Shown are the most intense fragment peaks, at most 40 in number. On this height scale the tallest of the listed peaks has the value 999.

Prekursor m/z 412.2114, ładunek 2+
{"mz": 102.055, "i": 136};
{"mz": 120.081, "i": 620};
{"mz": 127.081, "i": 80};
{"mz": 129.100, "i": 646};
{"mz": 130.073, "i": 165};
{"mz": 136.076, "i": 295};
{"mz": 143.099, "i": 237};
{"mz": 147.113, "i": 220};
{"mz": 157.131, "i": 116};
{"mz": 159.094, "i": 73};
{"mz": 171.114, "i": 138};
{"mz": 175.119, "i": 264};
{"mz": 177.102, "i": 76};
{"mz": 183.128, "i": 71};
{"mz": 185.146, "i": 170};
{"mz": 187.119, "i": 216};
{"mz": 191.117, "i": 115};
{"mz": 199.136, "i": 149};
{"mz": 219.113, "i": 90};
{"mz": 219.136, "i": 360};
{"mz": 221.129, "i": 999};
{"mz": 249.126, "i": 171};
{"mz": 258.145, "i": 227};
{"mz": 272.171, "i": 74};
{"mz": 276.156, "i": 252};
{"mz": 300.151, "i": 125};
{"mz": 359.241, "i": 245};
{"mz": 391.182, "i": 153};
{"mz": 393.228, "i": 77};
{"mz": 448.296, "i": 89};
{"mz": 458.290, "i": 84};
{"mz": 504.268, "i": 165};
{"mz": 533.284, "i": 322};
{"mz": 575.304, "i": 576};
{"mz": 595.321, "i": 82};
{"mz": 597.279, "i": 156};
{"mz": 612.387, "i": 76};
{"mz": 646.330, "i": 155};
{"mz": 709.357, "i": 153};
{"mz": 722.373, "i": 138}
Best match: TFADIEK
Match probability: 0.90
Monoisotopic mass: 822.4123 Da; Mass error: -5.0 ppm; Matched intensity: 41%; Cleavages seen: 5 of 6; Neutral mass: 822.408 Da; Residues the ladder does not order: D4-I5
Peak annotations:
- y1 +K, 147.11
- y2 +E, 276.16
- y4 +DI, 504.27
- y5 +A, 575.30
- y6 +F, 722.37
- b2 +TF, 249.13
- y2-H2O, 258.15
- a2, 221.13
- Imm-E, 102.06
- Imm-F, 120.08

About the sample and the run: Protease: trypsin.